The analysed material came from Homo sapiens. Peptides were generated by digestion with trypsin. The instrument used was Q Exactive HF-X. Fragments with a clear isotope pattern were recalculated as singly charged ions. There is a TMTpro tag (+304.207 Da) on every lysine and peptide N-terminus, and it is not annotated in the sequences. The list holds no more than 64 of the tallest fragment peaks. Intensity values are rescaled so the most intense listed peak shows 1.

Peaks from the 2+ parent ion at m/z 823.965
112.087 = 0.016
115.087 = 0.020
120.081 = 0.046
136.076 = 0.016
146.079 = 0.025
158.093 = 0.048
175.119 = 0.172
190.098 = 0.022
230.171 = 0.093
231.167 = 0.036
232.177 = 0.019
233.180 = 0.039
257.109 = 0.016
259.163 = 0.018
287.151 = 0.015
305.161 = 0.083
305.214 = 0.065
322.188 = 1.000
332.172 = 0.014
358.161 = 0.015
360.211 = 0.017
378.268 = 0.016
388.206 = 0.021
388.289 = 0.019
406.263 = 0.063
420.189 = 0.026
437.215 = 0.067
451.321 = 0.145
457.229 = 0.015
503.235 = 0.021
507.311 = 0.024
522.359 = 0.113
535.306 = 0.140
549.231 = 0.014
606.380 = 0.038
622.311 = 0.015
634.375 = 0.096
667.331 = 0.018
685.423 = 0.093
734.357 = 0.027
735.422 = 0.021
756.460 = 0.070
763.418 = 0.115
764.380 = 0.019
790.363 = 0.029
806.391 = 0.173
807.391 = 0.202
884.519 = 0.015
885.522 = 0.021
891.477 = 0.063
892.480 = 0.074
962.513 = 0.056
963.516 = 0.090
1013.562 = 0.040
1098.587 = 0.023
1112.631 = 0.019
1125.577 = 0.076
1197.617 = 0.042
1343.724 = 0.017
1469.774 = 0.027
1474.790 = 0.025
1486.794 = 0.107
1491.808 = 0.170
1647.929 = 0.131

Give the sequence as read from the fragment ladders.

At charge 2+, a precursor m/z of 823.965 gives a neutral mass of 1645.915 Da.

y ladder as read from the C-terminus, with water plus a proton (19.018) as the base:
y1 451.321: +432.303 = K(+304.21)
y2 522.359: +71.038 = A
y3 685.423: +163.064 = Y
y4 756.460: +71.037 = A
y5 884.519: +128.059 = Q
y6 1013.562: +129.043 = E
y7 1112.631: +99.069 = V
Beyond the last y ion, up to the whole peptide (MH+): 534.29 = a gap that may be E + T, after taking off the terminal +304.21 (this step gives no order)

b ladder as read from the N-terminus, with a proton (1.007) as the base:
b1 406.263: +405.256 = T with the terminal +304.21
b2 535.306: +129.043 = E
b3 634.375: +99.069 = V
b4 763.418: +129.043 = E
b5 891.477: +128.059 = Q
b6 962.513: +71.036 = A
b7 1125.577: +163.064 = Y
Taking water and the last b ion from MH+ leaves 503.34 = a gap that may be A + K(+304.21) (this step gives no order)

The assignment is TEVEQAYAK, and calculation gives its mass as 1645.917 Da.

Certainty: 0.99
Peak labels: 451.321 [y1], 522.359 [y2], 685.423 [y3], 756.460 [y4], 884.519 [y5], 1013.562 [y6], 1112.631 [y7], 406.263 [b1], 535.306 [b2], 634.375 [b3], 763.418 [b4], 891.477 [b5], 962.513 [b6], 1125.577 [b7], 378.268 [a1], 507.311 [a2], 606.380 [a3], 735.422 [a4], 358.161 [int. EVE], 136.076 [imm(Y)], 305.214 [intact tag]